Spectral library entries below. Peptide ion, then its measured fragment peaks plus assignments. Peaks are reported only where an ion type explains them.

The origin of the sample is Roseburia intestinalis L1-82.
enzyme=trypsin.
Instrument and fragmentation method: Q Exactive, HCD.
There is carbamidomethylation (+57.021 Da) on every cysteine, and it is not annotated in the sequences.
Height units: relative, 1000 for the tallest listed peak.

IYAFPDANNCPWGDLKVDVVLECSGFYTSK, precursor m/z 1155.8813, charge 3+
277.154 = 1000 <b2>
348.191 = 888 <b3>
249.159 = 640 <a2>
1486.184 = 242 <y26++>
1191.535 = 198 <y10>
949.408 = 153 <y8>
1078.450 = 146 <y9>
498.256 = 138 <y4>
1504.698 = 126 <y13>
335.192 = 124 <y3>
1290.602 = 114 <y11>
467.265 = 101 <a4>
1603.764 = 91 <y14>
672.239 = 89 <PDANNC internal>
456.187 = 85 <PWGD internal>
702.346 = 81 <y6>
1477.674 = 80 <y26-NH3++>
1844.946 = 76 <y16>
398.167 = 76 <PDAN internal>
512.210 = 72 <PDANN internal>
1150.569 = 72 <y20++>
789.377 = 72 <y7>
1389.675 = 71 <y12>
382.176 = 66 <YAF internal>
2300.137 = 58 <y20>
1380.145 = 55 <y24++>
284.124 = 52 <PDA internal>
2016.995 = 44 <y18>
697.365 = 35 <PWGDLK internal>
1731.867 = 35 <y15>
645.324 = 33 <y5>
1344.627 = 33 <y23++>
495.260 = 31 <b4>
1559.724 = 27 <y27++>
1477.180 = 27 <y26-H2O++>
922.979 = 26 <y16++>
314.171 = 25 <VDV internal>
1595.236 = 25 <y28++>
1060.440 = 25 <y9-H2O>
1287.601 = 22 <y22++>
Match probability: 99%

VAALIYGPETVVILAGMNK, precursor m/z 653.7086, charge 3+
242.150 = 1000 <b3>
520.254 = 916 <y5>
171.113 = 718 <b2>
449.217 = 681 <y4>
633.339 = 669 <y6>
355.233 = 581 <b4>
746.424 = 572 <y7>
845.491 = 532 <y8>
261.155 = 525 <y2>
143.118 = 413 <a2>
136.076 = 397 <imm(Y)>
185.128 = 306 <AL internal>
327.239 = 306 <a4>
256.165 = 297 <AAL internal>
310.139 = 295 <PET-H2O internal>
201.123 = 288 <TV internal>
227.102 = 276 <PE internal>
147.113 = 260 <y1>
244.129 = 257 <y2-NH3>
369.249 = 253 <AALI internal>
185.165 = 251 <VI-CO internal>
468.318 = 248 <b5>
199.180 = 231 <LI-CO internal>
157.133 = 225 <AL-CO internal>
284.124 = 204 <GPE internal>
155.081 = 193 <GP internal>
298.212 = 190 <ALI internal>
213.159 = 176 <VI internal>
392.195 = 160 <y3>
173.128 = 157 <TV-CO internal>
227.175 = 150 <LI internal>
997.535 = 130 <b10-H2O>
1045.601 = 129 <y10>
688.404 = 121 <b7>
944.559 = 112 <y9>
328.150 = 109 <PET internal>
1096.603 = 93 <b11-H2O>
199.108 = 92 <PE-CO internal>
440.323 = 91 <a5>
447.186 = 90 <YGPE internal>
631.380 = 85 <b6>
Match probability: 99%

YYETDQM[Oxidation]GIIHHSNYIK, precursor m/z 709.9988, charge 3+
299.139 = 1000 <a2>
327.134 = 223 <b2>
761.394 = 134 <y6>
898.450 = 116 <y7>
1011.537 = 108 <y8>
147.113 = 89 <y1>
836.907 = 85 <y14++>
624.334 = 84 <y5>
260.196 = 71 <y2>
1181.640 = 70 <y10>
293.112 = 68 <YE internal>
265.118 = 68 <YE-CO internal>
901.430 = 67 <y15++>
720.359 = 54 <y12-NH3++>
869.433 = 48 <y15-CH4SO++>
892.420 = 47 <y15-H2O++>
456.175 = 47 <b3>
345.141 = 45 <TDQ internal>
951.468 = 42 <y16-CH4SO++ iso1>
423.261 = 37 <y3>
244.092 = 31 <DQ internal>
537.304 = 30 <y4>
804.911 = 30 <y14-CH4SO++>
754.889 = 30 <y13-CH4SO++ iso1>
786.882 = 29 <y13++ iso1>
729.370 = 28 <y12++ iso1>
728.870 = 27 <y12++>
591.324 = 26 <y10++>
664.842 = 26 <y11++>
754.386 = 25 <y13-CH4SO++>
950.961 = 25 <y16-CH4SO++>
786.383 = 16 <y13++>
982.960 = 15 <y16++>
1328.670 = 14 <y11>
1124.619 = 14 <y9>
557.222 = 14 <b4>
365.146 = 14 <SNY internal>
1265.692 = 13 <y11-CH4SO iso1>
1264.678 = 12 <y11-CH4SO>
428.178 = 11 <a3>
Match probability: 99%